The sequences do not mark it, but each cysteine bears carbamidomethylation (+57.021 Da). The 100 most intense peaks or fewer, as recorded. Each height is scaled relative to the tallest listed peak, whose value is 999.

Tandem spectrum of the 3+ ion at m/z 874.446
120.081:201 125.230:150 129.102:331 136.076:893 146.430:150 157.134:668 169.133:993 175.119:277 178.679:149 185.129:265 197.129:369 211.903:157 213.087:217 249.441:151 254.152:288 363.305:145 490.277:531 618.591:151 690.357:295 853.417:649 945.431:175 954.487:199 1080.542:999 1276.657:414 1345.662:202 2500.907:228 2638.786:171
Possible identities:
1. ALTDGKGPDVIYDPVGGIYAEPAFR (prob. 90%)
Modifications: none
Chemical formula: C120H181N29O37
Intensity explained: 79%
Cleavages seen: 8 of 24
Species: Cupriavidus necator
Neutral mass: 2620.316 Da
Residues the ladder does not order: A1-L2, T3-V10, I11-D13, P14-V15, G16-I18, A20-E21, P22-F24
Identified fragments: 120.08 -> F immonium; 136.08 -> Y immonium; 157.13 -> a2; 169.13 -> PV-CO internal; 175.12 -> y1; 185.13 -> b2; 197.13 -> PV internal; 213.09 -> PD internal; 254.15 -> PVG internal; 490.28 -> y4; 690.36 -> y6; 853.42 -> y7; 954.49 -> b10; 1080.54 -> y10; 1276.66 -> y12; 1345.66 -> b13

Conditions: The sample is from Cupriavidus necator H16. The sample: strain: Re2058/pCB113 (derived from H16); material: promoter pull-down eluate from crude protein extract; medium: mineral salts medium with canola oil and urea; treatment: promoter DNA pull-down. Cleavage enzyme: trypsin. Note that the instrument was Q Exactive HF. These are deconvoluted peaks, so an ion of higher charge, the precursor included, can appear at its 1+ m/z.